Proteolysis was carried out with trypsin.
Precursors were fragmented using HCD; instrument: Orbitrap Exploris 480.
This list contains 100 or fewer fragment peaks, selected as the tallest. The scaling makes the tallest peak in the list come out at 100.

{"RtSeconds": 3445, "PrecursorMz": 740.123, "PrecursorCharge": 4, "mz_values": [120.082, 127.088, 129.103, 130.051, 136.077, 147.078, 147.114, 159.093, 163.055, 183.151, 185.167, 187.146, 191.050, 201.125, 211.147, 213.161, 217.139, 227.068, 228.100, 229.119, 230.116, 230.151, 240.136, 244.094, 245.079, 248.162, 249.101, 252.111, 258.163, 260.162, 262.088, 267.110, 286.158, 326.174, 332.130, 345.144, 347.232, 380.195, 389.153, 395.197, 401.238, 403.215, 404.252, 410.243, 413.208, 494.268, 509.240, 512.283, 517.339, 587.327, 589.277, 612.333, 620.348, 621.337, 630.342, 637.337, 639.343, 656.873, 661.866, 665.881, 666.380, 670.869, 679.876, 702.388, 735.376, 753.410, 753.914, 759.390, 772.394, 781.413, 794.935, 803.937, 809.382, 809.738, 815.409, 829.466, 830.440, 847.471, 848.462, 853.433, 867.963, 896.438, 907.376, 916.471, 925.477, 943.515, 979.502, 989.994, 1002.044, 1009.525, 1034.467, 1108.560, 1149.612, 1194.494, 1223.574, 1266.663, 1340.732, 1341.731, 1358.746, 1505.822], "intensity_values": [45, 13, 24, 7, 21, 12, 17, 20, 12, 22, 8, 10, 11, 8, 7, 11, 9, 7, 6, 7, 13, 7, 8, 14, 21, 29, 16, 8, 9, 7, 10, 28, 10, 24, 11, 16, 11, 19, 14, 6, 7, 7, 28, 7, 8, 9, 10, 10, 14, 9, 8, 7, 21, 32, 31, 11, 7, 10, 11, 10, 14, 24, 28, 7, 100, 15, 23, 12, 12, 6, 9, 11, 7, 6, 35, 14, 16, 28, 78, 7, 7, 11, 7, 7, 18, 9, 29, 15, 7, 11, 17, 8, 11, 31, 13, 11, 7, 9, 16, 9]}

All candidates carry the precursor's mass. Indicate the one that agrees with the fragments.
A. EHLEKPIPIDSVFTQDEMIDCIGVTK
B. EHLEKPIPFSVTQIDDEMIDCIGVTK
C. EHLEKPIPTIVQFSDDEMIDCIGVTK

A (EHLEKPIPIDSVFTQDEMIDCIGVTK).

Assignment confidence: secure
Explained peaks: immonium F 120.082, y1-H2O 129.103, y1 147.114, int(PI-CO) 183.151, int(VT) 201.125, int(PI) 211.147, int(DE-H2O) 227.068, int(ID) 229.119, int(TQ) 230.116, y2-H2O 230.151, int(QD) 244.094, int(DE) 245.079, y2 248.162, b2-H2O 249.101, b2 267.110, int(PID) 326.174, int(IDC) 332.130, int(TQD) 345.144, y3 347.232, b3 380.195, int(DCIG) 389.153, y4 404.252, int(PIDS) 413.208, b4 509.240, y5 517.339, y6 620.348, b11-H2O 2+ 621.337, b11 2+ 630.342, b5 637.337, b12-H2O 2+ 670.869, b12 2+ 679.876, y7 735.376, b13 2+ 753.410, b13 2+ 13C 753.914, b14-H2O 2+ 794.935, b14 2+ 803.937, b7-H2O 829.466, b7-NH3 830.440, b7 847.471, y8 848.462, b15 2+ 867.963, b16-H2O 2+ 916.471, b16 2+ 925.477, y9 979.502, b17 2+ 989.994, y11 1223.574, b12-H2O 1340.732, b12-H2O 13C 1341.731, b12 1358.746, b13 1505.822